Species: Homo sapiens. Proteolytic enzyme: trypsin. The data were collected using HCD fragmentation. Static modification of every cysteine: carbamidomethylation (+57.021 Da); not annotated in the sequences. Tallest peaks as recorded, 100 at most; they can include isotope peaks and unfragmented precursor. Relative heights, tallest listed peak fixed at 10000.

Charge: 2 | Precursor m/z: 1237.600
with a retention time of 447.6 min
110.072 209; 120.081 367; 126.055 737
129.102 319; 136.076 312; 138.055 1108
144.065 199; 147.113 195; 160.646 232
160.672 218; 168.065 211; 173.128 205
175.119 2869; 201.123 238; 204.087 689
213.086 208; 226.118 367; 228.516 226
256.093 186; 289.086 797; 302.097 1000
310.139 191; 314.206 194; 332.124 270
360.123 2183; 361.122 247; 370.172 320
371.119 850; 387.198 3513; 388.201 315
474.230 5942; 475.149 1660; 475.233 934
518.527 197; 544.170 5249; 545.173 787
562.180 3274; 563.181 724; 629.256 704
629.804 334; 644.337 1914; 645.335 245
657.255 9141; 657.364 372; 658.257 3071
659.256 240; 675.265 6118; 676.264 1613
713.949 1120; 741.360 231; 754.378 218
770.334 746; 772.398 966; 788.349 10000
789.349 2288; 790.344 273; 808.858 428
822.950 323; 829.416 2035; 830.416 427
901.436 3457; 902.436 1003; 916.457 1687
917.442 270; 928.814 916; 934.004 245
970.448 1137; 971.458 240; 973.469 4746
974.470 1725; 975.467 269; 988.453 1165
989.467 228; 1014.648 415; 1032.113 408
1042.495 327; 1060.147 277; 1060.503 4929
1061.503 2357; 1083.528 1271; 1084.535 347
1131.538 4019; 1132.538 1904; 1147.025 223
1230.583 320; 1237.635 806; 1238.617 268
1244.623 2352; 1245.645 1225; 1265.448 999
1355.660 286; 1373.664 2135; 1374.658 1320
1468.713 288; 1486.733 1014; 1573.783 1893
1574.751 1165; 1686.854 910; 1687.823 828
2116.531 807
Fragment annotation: 175.119 = y1; 387.198 = y3; 474.230 = y4; 644.337 = y6; 772.398 = y7; 829.416 = y8; 916.457 = y9; 973.469 = y10; 1060.503 = y11; 1131.538 = y12; 1244.623 = y13; 1373.664 = y14; 1486.733 = y15; 1573.783 = y16; 1686.854 = y17; 289.086 = b2; 360.123 = b3; 475.149 = b4; 562.180 = b5; 675.265 = b6; 788.349 = b7; 901.436 = b8; 1230.583 = b11; 370.172 = y3-NH3; 754.378 = y7-H2O; 1042.495 = y11-H2O; 1355.660 = y14-H2O; 544.170 = b5-H2O; 657.255 = b6-H2O; 770.334 = b7-H2O; 970.448 = b9-H2O; 1083.528 = b10-H2O; 332.124 = a3; 173.128 = int(SL-CO); 201.123 = int(SL); 213.086 = int(PD); 302.097 = int(DAD); 314.206 = int(SLL); 361.122 = b3 iso1; 388.201 = y3 iso1; 475.233 = y4 iso1; 545.173 = b5-H2O iso1; 563.181 = b5 iso1; 645.335 = y6 iso1; 658.257 = b6-H2O iso1; 659.256 = b6-H2O iso2; 676.264 = b6 iso1; 789.349 = b7 iso1; 830.416 = y8 iso1; 902.436 = b8 iso1; 971.458 = b9-H2O iso1; 974.470 = y10 iso1; 975.467 = y10 iso2; 1061.503 = y11 iso1; 1084.535 = b10-H2O iso1; 1132.538 = y12 iso1; 1374.658 = y14 iso1
Peptide matches:
1. [+42.0106]-MDADSLLLSLELASGSGQGLSPDR | good, 90%
Mods: acetylation on the N-terminus
Monoisotopic mass: 2473.2006 Da
Matched intensity: 84%
Bonds covered: 20 of 23
Protein match: Radial spoke head protein 9 homolog (RSPH9, Q9H1X1)
Protein's organism: Homo sapiens
Observed mass: 2473.185 Da